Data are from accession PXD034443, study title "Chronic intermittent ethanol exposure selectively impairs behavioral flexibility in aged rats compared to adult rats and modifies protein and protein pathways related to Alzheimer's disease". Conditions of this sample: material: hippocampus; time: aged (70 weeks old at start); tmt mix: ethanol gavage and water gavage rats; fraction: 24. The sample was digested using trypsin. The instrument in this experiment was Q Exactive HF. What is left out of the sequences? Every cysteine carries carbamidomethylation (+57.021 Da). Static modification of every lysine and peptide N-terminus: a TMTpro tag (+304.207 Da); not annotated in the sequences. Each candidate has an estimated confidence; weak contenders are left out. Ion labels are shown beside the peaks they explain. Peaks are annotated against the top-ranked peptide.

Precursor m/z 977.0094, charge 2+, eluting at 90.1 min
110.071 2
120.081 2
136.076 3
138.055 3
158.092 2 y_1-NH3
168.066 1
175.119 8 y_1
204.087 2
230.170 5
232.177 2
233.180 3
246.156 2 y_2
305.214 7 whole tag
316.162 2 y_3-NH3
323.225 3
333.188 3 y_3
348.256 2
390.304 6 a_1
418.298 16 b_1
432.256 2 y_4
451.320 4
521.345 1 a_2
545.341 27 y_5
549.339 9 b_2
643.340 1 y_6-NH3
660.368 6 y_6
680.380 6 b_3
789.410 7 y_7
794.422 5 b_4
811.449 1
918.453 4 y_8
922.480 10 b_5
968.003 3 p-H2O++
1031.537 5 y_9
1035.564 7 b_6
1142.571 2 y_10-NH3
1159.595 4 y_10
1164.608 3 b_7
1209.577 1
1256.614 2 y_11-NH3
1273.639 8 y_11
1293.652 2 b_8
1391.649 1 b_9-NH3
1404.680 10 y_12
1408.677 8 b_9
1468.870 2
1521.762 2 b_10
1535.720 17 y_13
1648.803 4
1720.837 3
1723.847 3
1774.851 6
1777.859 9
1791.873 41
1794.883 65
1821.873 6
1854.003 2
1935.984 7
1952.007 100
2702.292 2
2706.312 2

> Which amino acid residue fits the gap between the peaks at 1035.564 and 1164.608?
Difference 129.044, in line with glutamate (E) (residue mass 129.043).

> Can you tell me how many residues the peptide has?
A total of 14 residues.

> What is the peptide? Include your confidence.
LMMNQLEEDLVSAR
Match probability: 99%